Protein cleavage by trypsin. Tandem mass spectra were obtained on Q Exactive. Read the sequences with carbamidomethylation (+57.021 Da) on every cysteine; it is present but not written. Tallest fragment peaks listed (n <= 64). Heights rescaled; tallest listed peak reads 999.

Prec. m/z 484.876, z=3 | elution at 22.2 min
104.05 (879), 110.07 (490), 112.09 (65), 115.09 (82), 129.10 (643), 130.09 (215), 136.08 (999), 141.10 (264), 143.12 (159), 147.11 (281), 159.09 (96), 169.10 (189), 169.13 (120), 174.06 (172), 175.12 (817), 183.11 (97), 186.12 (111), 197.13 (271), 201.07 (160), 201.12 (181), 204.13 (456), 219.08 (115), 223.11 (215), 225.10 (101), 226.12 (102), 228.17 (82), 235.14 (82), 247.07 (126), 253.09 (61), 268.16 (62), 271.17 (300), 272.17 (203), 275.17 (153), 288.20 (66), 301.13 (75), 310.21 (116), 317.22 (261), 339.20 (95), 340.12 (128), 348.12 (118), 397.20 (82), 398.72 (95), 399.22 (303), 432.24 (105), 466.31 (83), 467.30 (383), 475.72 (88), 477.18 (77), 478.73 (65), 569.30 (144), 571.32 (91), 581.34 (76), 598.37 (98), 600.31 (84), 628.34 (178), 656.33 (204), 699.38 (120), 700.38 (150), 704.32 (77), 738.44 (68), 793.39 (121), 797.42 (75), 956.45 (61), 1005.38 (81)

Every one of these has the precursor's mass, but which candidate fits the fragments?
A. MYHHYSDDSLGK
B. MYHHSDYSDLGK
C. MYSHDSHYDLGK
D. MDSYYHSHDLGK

Candidate D: MDSYYHSHDLGK.

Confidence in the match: 99%
Fragment matches:
104.05	immonium M
110.07	immonium H
129.10	y1-H2O
130.09	y1-NH3
136.08	immonium Y
147.11	y1
186.12	y2-H2O
204.13	y2
219.08	a2
247.07	b2
317.22	y3
340.12	internal SHD
397.20	y7 2+
432.24	y4
477.18	internal HSHD
478.73	y8 2+
569.30	y5
656.33	y6
793.39	y7
956.45	y8
Probably mixed in: GLPAGPGAAAGK, charge 2, m/z 483.77; its peaks: b3 268.16, y3 275.17, b4 339.20, y7 571.32, y8 628.34, y9 699.38